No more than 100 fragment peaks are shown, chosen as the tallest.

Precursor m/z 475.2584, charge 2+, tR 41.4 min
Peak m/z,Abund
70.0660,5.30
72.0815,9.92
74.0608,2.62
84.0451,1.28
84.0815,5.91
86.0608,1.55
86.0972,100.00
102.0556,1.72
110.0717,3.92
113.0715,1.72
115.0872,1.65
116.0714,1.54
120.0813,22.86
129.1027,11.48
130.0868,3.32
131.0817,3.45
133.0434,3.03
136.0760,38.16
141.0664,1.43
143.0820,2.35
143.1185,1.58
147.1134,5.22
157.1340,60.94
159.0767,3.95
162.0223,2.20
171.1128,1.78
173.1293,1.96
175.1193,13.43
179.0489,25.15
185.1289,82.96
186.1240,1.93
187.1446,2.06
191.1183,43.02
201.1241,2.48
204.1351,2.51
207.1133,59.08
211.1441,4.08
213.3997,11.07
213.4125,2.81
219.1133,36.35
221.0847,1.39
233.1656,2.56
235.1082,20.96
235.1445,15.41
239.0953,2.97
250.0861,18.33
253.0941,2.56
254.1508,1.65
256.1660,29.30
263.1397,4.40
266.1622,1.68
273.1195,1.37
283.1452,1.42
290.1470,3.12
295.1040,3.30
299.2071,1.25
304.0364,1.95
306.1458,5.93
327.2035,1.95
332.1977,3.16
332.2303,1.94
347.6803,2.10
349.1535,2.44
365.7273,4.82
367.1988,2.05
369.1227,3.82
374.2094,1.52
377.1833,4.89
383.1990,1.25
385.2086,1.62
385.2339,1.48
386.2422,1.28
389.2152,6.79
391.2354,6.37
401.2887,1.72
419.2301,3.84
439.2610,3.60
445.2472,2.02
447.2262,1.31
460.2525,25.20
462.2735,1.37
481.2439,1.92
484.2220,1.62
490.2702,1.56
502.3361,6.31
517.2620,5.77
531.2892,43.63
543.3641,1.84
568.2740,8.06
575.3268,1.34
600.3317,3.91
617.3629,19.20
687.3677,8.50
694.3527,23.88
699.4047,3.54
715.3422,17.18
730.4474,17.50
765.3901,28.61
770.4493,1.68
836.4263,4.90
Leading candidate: LAAYAAVDR - confident
PTMs: none | Calculated monoisotopic mass: 948.5029 Da | Precursor error: -0.7 ppm | Intensity explained: 51% | Bond coverage: 8 of 8 | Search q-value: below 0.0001 | From protein: Ribose-5-phosphate isomerase (CNAG_01395, J9VJV4) | Position in protein: 60-68 | Measured neutral mass: 948.502 Da
Annotation:
- 72.0815: V immonium
- 86.0972: L/I immonium
- 115.0872: internal AA-CO
- 136.0760: Y immonium
- 143.0820: internal AA
- 143.1185: internal AV-CO
- 157.1340: a2
- 171.1128: internal AV
- 175.1193: y1
- 185.1289: b2
- 256.1660: b3
- 273.1195: y2-NH3
- 290.1470: y2
- 306.1458: internal AAY
- 347.6803: y6++
- 377.1833: internal AAYA
- 383.1990: y7++
- 389.2152: y3
- 391.2354: a4
- 419.2301: b4
- 460.2525: y4
- 462.2735: a5
- 490.2702: b5
- 531.2892: y5
- 694.3527: y6
- 765.3901: y7
- 836.4263: y8
Likely interfering peptide: AYFSNYGK/2 at m/z 475.22, with y1 147.1134, y2 204.1351, b2 235.1082, y3 367.1988, y4 481.2439, y5 568.2740, y6 715.3422

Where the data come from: Sample source (organism): Cryptococcus neoformans VNI. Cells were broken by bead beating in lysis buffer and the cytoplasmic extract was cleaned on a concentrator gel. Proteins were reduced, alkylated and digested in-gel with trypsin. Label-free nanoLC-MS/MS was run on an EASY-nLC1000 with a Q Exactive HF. Sample conditions: strain: clinical isolate 2807 (VNI); material: cytoplasmic protein extract of yeast cells; medium: minimal medium. Protein cleavage by trypsin. The instrument used was Q Exactive HF.